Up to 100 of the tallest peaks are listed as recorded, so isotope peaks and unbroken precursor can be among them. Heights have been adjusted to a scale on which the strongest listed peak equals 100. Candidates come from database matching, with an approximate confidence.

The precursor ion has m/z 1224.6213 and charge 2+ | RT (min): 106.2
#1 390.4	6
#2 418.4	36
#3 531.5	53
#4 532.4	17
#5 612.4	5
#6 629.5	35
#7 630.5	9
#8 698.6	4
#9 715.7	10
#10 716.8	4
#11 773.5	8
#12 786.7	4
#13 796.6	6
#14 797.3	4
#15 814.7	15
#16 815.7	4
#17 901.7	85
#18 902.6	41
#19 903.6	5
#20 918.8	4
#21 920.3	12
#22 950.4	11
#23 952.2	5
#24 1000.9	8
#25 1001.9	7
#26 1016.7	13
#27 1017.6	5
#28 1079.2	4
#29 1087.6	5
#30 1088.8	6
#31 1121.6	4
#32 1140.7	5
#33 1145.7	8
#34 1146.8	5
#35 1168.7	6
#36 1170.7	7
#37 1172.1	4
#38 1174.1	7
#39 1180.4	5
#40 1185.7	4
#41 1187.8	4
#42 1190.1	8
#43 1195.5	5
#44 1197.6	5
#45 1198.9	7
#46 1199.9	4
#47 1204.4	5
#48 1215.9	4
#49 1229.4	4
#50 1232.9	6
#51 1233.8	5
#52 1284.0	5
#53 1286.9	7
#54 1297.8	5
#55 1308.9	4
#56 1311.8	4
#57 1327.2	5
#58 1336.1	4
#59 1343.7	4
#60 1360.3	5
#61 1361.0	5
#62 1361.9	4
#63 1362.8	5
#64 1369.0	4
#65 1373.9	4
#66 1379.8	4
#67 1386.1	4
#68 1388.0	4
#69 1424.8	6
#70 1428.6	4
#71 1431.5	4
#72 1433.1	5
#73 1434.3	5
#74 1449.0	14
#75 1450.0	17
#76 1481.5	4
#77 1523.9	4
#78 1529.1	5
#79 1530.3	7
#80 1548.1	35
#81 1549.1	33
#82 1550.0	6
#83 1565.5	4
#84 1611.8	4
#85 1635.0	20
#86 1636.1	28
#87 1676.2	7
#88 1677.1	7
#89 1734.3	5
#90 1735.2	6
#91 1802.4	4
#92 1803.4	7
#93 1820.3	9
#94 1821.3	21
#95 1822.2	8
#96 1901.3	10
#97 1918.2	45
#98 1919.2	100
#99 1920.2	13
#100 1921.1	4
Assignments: 629.5 [y5]; 773.5 [y7 +GS]; 901.7 [y9 +GA]; 1016.7 [y10 +D]; 1145.7 [y11 +E]; 1232.9 [y12 +S]; 1449.0 [y14 +SE]; 1635.0 [y15 +W]; 1821.3 [y17 +SV]; 1918.2 [y18 +P]; 418.4 [b1 +[TMTpro]-L]; 531.5 [b2 +L]; 715.7 [b4 +PS]; 814.7 [b5 +V]; 1000.9 [b6 +W]; 1433.1 [b10]; 1548.1 [b11 +D]; 1676.2 [b13 +GA]; 1820.3 [b15 +GS]; 612.4 [y5-NH3]; 796.6 [b5-H2O]; 1198.9 [b8-H2O]; 390.4 [a1]; 786.7 [a5]; 630.5 [y5 M+1]; 815.7 [b5 M+1]; 902.6 [y9 M+1]; 1017.6 [y10 M+1]; 1146.8 [y11 M+1]; 1199.9 [b8-H2O M+1]; 1233.8 [y12 M+1]; 1549.1 [b11 M+1]; 1677.1 [b13 M+1]; 1822.2 [y17 M+1]
Ranked matches:
- [TMTpro]-LLPSVWSESEDGAGSPPPYR (confidence 0.99)
Molecular formula: C104[13C]7H167N25[15N]2O35; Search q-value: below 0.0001; Neutral mass: 2447.228 Da

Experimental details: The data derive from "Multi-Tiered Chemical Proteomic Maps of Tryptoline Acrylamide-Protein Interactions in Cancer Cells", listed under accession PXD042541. The analysed material came from Homo sapiens. Sample details: strain: Ramos; material: cells. Digest: trypsin. The method of fragmentation was CID. Low-resolution MS/MS; allow 0.5 m/z on fragment masses.